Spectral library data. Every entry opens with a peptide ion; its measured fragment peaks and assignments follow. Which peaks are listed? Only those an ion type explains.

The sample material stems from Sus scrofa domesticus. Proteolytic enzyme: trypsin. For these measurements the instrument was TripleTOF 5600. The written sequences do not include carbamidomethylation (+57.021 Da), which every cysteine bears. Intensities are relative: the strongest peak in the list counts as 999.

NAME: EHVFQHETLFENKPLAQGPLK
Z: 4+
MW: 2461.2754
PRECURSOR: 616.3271
# Peak m/z, rel. int., Ion
110.071, 91, imm. H
120.080, 40, imm. F
129.102, 93, y1-H2O
147.112, 29, y1
243.145, 30, int NK
249.098, 165, b2-H2O
267.109, 224, b2
277.118, 35, int FE
348.167, 80, b3-H2O
357.248, 48, y3
414.271, 123, y4
454.209, 32, b7^2
495.240, 28, b4-H2O
495.726, 39, b8-H2O^2
512.260, 29, int HVFQ
513.251, 36, b4
525.307, 43, y5-NH3
542.240, 32, int FQHE
542.329, 56, y5
613.364, 225, y6
623.292, 39, b5-H2O
641.305, 69, b5
726.450, 92, y7
760.353, 26, b6-H2O
778.364, 70, b6
823.505, 999, y8
889.397, 63, b7-H2O
907.410, 29, b7
990.440, 63, b8-H2O
1008.455, 90, b8
1065.639, 34, y10
1103.532, 123, b9-H2O
1121.543, 50, b9
1341.756, 58, y12
1397.645, 59, b11
1555.891, 96, y14
1822.008, 25, y16
Assignment confidence: 99%